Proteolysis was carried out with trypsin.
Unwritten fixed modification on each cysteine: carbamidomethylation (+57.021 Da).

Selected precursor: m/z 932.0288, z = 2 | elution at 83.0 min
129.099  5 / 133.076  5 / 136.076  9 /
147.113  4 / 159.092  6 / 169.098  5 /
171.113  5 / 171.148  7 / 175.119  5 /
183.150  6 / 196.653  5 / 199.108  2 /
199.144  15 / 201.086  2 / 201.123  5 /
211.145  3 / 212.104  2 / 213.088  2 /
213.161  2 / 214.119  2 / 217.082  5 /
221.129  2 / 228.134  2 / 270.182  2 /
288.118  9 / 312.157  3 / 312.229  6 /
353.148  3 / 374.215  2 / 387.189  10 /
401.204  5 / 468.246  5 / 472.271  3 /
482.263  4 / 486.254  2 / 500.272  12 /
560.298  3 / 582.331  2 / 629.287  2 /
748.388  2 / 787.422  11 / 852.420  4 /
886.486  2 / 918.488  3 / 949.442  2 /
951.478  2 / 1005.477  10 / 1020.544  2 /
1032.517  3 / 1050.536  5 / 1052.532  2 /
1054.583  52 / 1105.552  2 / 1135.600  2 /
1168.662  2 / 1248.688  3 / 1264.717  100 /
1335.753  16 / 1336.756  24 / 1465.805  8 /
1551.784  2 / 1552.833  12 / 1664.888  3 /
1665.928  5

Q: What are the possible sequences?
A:
1. VVLSEAPLPAVNIWAQR	confident

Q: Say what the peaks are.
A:
159.092 imm. W
169.098 int. AP
171.113 int. AV
171.148 a(2)
175.119 y(1)
183.150 int. PL-CO
199.144 b(2)
201.086 int. EA
201.123 int. LS
211.145 int. PL
213.161 int. VL
214.119 int. VN
217.082 int. SE
228.134 int. NI
288.118 int. SEA
312.229 b(3)
374.215 y(3)
401.204 int. LSEA
560.298 y(4)
787.422 y(6)
886.486 y(7)
1054.583 y(9)
1264.717 y(11)
1335.753 y(12)
1336.756 y(12) M+1

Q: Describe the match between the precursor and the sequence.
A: Against the calculated m/z of 932.0280, the error is +0.9 ppm.

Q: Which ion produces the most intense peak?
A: The peak at m/z 1264.717 is y(11): the last 11 residues (PLPAVNIWAQR), charge 1+.